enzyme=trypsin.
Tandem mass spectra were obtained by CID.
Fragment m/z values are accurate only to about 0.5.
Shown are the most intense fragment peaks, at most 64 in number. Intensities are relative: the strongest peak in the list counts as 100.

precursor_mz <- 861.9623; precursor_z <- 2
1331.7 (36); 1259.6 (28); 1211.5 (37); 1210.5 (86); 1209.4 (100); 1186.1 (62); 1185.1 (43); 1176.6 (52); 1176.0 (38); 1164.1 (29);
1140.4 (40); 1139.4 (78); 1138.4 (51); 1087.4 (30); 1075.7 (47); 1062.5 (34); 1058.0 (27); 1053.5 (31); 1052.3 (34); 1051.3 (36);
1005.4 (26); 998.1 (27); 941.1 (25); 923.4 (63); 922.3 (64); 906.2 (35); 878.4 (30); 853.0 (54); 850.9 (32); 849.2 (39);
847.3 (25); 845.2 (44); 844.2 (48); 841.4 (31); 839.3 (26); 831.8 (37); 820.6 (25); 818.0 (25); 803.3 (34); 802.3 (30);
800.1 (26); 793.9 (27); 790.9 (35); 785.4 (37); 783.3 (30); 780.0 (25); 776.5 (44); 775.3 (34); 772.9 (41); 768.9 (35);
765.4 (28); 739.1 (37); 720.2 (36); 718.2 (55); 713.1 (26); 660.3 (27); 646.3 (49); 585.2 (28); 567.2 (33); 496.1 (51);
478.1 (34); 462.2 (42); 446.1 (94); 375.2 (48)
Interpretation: SVLTIASEFDTLALDK (99%)
Modifications: none
Calculated monoisotopic mass: 1721.9087 Da
Intensity explained: 29%
Order not fixed by the main ion series: S1-V2, L3-I5, T11-L12, L14-K16
What each peak is: 375.2 -> y3; 446.1 -> y4; 567.2 -> b6-H2O; 585.2 -> b6; 660.3 -> y6; 768.9 -> y14^2; 775.3 -> y7; 783.3 -> b8-H2O; 853.0 -> parent-H2O^2; 922.3 -> y8; 1051.3 -> y9; 1138.4 -> y10; 1209.4 -> y11; 1210.5 -> y11 13C; 1259.6 -> b12-H2O